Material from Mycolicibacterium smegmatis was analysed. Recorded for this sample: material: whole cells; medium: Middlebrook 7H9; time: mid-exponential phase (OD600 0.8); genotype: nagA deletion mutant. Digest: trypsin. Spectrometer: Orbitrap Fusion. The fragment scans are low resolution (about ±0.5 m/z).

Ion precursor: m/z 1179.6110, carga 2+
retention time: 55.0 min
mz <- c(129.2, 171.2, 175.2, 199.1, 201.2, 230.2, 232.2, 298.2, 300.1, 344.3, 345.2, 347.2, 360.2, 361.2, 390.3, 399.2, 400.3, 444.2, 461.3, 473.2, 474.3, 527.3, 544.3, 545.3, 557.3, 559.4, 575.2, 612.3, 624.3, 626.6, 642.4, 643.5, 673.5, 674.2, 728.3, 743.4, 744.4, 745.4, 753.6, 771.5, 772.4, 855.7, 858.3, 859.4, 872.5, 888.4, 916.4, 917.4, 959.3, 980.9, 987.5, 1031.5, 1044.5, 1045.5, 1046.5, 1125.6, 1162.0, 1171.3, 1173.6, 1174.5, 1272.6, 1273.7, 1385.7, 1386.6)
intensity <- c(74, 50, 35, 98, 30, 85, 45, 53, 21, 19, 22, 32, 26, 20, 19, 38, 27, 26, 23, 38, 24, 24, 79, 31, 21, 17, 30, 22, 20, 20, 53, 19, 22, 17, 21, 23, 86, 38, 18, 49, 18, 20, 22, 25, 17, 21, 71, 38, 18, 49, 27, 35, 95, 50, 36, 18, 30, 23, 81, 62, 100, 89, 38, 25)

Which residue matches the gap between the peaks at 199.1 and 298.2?
The spacing of 99.1 matches valine (V), whose residue mass is 99.1.

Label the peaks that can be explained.
y1 = 175.2 | y2 = 232.2 | y3 = 360.2 | y4 = 473.2 | y5 = 544.3 | y6 = 673.5 | y7 = 744.4 | y8 = 859.4 | y9 = 916.4 | y10 = 987.5 | y11 = 1044.5 | y12 = 1173.6 | y13 = 1272.6 | y14 = 1385.7 | y20^2 = 1031.5 | b2 = 199.1 | b3 = 298.2 | b4 = 399.2 | b6 = 642.4 | b7 = 771.5 | b8 = 872.5 | b6-H2O = 624.3 | a2 = 171.2 | a7 = 743.4 | b5 or y5-NH3 = 527.3 | y5 iso1 = 545.3 | b6 iso1 = 643.5 | y7 iso1 = 745.4 | b7 iso1 = 772.4 | y9 iso1 = 917.4 | y11 iso1 = 1045.5 | y12 iso1 = 1174.5 | y13 iso1 = 1273.7 | y14 iso1 = 1386.6

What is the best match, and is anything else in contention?
VVVTKDETTIVEGAGDAEAIQGR
Confidence: confident, 99%